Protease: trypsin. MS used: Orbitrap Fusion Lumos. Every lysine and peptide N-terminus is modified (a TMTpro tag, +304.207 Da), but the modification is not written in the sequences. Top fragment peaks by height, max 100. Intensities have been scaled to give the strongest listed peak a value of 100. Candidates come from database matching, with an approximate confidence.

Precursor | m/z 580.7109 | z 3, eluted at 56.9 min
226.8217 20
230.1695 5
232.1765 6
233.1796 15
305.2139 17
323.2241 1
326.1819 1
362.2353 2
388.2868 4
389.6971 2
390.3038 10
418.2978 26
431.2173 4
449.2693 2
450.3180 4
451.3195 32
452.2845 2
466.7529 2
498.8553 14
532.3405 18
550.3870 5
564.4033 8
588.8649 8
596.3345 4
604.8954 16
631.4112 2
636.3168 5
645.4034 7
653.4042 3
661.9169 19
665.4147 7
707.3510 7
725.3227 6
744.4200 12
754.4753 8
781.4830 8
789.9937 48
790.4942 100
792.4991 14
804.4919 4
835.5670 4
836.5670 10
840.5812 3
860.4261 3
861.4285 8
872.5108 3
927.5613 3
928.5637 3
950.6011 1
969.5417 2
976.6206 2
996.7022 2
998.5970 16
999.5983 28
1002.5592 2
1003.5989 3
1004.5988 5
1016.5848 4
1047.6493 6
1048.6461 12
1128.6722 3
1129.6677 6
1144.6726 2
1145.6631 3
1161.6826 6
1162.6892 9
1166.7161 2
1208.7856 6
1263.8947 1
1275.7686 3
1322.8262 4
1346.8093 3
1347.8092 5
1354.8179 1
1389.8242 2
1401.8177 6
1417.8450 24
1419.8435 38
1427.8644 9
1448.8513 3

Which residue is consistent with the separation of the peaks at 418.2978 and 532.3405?
The interval measures 114.0427 and matches asparagine (N), residue mass 114.0429.

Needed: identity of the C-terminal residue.
Lysine [K].

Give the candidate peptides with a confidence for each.
INPDKIK
Confidence in the match: 98%

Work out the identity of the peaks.
y1 at 451.3195; b1 at 418.2978; y6++ at 661.9169; b2 at 532.3405; whole tag at 305.2139; y5++ at 604.8954; y3++ at 498.8553; b4 at 744.4200; a1 at 390.3038; y2 at 564.4033; b5++ at 588.8649; b6++ at 645.4034; y5 at 1208.7856; y6 at 1322.8262; y6-NH3++ at 653.4042; y3 at 996.7022